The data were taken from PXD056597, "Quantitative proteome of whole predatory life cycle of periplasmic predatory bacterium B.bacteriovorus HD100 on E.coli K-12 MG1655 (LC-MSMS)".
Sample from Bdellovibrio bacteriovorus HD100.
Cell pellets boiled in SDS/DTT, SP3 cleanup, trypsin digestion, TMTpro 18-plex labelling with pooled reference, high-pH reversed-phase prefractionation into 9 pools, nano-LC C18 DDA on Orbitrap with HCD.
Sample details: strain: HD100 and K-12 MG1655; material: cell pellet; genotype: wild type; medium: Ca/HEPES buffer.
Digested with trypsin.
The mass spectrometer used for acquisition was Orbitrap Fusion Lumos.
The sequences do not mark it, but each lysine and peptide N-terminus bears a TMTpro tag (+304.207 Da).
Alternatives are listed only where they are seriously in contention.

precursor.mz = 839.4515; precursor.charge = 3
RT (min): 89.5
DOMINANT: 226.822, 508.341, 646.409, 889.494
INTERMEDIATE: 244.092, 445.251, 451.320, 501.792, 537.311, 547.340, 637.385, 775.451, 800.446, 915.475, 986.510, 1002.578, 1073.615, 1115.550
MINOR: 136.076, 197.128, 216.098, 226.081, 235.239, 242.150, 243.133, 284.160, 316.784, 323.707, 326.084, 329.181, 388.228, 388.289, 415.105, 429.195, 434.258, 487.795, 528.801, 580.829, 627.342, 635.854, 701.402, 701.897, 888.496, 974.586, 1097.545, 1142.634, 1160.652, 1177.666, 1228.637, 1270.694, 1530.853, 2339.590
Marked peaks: 136.076 immonium Y | 216.098 SQ internal | 226.081 EN-H2O internal | 242.150 QI internal | 243.133 IE internal | 244.092 EN internal | 329.181 SQI internal | 429.195 IEAD internal | 434.258 b1 | 451.320 y1 | 508.341 y2 | 547.340 b2 | 637.385 y3 | 646.409 b3 | 775.451 b4 | 800.446 y4 | 889.494 b5 | 915.475 y5 | 974.586 a6 | 986.510 y6 | 1002.578 b6 | 1073.615 b7 | 1097.545 y7-H2O | 1115.550 y7 | 1142.634 b8-H2O | 1160.652 b8 | 1228.637 y8 | 1270.694 b9-H2O
Proposed sequence: ELVENLASQIEADYEGK [confident]
PTMs: only the fixed ones | Molecular formula: C98[13C]14H180N22[15N]4O38 | Theoretical neutral mass: 2515.3303 Da | Mass error: +0.9 ppm | Explained intensity: 67% | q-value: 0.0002 | Species: Bdellovibrio bacteriovorus | Observed mass: 2515.333 Da | Residues whose order the peaks leave open: none